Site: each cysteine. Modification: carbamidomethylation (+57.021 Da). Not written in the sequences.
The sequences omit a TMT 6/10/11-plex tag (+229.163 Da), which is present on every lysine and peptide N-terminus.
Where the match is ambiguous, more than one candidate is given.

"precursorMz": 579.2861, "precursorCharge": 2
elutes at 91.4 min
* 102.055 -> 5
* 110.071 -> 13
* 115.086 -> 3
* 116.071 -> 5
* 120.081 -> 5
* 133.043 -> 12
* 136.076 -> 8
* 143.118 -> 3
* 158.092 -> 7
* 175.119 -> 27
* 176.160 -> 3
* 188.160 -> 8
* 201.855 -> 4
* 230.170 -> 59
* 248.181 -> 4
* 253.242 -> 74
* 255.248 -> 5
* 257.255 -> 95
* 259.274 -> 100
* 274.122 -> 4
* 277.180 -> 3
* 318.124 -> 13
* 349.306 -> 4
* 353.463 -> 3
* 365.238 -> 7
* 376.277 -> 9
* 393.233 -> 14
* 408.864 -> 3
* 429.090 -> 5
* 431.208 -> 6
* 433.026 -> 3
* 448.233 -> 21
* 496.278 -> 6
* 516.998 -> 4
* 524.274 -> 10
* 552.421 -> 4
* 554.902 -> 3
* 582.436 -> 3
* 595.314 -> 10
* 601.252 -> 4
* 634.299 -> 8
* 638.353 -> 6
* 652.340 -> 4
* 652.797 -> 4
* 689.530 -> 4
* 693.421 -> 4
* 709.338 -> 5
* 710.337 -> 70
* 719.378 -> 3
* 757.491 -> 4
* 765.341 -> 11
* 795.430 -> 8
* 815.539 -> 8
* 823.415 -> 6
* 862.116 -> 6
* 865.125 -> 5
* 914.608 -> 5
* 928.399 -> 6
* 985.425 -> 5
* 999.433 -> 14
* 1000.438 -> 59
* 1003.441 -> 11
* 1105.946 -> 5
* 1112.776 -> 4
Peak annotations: y1+ = 175.12; y3+ = 448.23; y5+ = 634.30; y6+ = 765.34; b1+ = 393.23; b2+ = 524.27; b3+ = 595.31; b4+ = 710.34; b5+ = 823.42; y1-NH3+ = 158.09; y2-NH3+ = 318.12; y3-NH3+ = 431.21; a1+ = 365.24; a2+ = 496.28; a5+ = 795.43; Imm-C(cam) = 133.04; Imm-Y = 136.08; tag ion = 230.17
Possible sequences:
* YMADLCR, 99%
Mods: only the fixed ones
Mass error: +0.4 ppm
Precursor neutral mass: 1156.558 Da
Residues whose order the peaks leave open: none

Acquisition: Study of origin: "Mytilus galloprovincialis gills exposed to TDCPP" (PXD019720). This one is from Mytilus galloprovincialis. The sample: run type: fraction series; material: gills; mixed conditions: control, solvent control (acetone) and TDCPP 10 µg/L at 7 and 28 days; extract: high pH reversed-phase peptide fraction; fraction: fraction 4. Proteolytic enzyme: trypsin. Recorded on LTQ Orbitrap Elite.